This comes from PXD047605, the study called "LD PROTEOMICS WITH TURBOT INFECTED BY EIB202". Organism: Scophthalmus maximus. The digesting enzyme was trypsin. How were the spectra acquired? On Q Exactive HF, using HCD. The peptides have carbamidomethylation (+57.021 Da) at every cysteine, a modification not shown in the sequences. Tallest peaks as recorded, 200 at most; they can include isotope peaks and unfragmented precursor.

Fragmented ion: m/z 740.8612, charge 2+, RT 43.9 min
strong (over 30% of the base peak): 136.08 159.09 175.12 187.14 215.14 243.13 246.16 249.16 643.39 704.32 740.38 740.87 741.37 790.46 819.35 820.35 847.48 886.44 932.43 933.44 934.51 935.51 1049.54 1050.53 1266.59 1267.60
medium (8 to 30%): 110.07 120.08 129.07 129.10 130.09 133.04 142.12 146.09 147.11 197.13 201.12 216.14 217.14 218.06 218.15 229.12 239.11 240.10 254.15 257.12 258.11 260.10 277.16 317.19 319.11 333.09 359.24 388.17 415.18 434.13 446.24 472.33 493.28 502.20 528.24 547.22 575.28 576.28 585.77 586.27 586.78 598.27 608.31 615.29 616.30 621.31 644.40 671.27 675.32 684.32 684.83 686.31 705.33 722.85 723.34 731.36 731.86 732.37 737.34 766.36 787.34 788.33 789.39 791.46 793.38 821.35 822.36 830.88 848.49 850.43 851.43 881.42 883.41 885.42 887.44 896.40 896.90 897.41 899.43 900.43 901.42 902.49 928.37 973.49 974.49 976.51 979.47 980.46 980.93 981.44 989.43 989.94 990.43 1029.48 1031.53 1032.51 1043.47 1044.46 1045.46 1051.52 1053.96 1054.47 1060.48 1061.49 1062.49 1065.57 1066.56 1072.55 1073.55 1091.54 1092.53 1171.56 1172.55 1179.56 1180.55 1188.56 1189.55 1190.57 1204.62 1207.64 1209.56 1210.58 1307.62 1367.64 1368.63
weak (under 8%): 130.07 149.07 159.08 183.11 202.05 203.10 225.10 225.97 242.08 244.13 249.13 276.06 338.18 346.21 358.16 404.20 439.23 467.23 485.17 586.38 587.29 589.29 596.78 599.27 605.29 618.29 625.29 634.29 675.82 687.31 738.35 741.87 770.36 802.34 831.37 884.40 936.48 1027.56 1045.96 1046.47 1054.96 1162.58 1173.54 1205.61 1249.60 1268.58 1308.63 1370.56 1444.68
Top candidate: ITGCDSGFGNLLAR - 0.99
Formula: C62H101N19O21S | Calculated mass: 1479.7140 Da | Precursor mass error: -4.2 ppm | Share of listed intensity explained: 31% | Backbone bonds with an ion: 12 of 13
Peak assignments: 120.08 Imm-F, 133.04 Imm-C(cam), 175.12 y1, 187.14 a2, 197.13 b2-H2O, 215.14 b2, 216.14 b2 13C, 246.16 y2, 254.15 b3-H2O, 319.11 internal-TGC, 333.09 internal-GCD, 359.24 y3, 434.13 internal-TGCD, 472.33 y4, 547.22 b5, 596.78 y11-NH3²⁺, 605.29 y11²⁺, 625.29 y12-NH3²⁺, 643.39 y6, 644.40 y6 13C, 675.32 y13-H2O²⁺, 675.82 y13-H2O²⁺ 13C, 684.32 y13²⁺, 684.83 y13²⁺ 13C, 731.86 prec-H2O²⁺, 790.46 y7, 847.48 y8, 848.49 y8 13C, 934.51 y9, 935.51 y9 13C, 1031.53 y10-H2O, 1032.51 y10-NH3, 1049.54 y10, 1209.56 y11, 1266.59 y12, 1267.60 y12 13C, 1367.64 y13, 1368.63 y13 13C